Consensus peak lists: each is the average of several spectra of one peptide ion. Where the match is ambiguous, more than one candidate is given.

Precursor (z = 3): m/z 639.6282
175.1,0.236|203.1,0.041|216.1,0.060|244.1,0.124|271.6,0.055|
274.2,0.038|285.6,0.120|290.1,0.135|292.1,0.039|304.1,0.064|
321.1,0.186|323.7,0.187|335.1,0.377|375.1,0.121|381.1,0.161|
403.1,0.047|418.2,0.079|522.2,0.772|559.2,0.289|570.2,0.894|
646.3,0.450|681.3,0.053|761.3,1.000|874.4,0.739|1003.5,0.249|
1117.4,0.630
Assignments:
mz,ion
175.1,y1 +R
290.1,y2 +D
418.2,y3 +K
646.3,y5 +NN
323.7,y5^2
761.3,y6 +D
381.1,y6^2
874.4,y7 +I
292.1,y7^3
1003.5,y8 +E
1117.4,y9 +N
559.2,y9^2
304.1,b2 +M[Oxidation]R
570.2,b4 +EH
285.6,b4^2
522.2,b8^2
335.1,b5^2 or y8^3
Candidates, best first:
* M[Oxidation]REHVMNEIDNNKDR (98%)
Modified residues: oxidation on M1
Elemental formula: C75H125N27O28S2
Calculated monoisotopic mass: 1915.8629 Da
From protein: Nucleobindin-2 (Nucb2, Q9JI85)
Position in protein: 297-311
Organism: Rattus norvegicus

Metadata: The biological source of the sample is Rattus norvegicus. Peptide fragmentation: CID. MS2 resolution: low (0.5 m/z tolerance).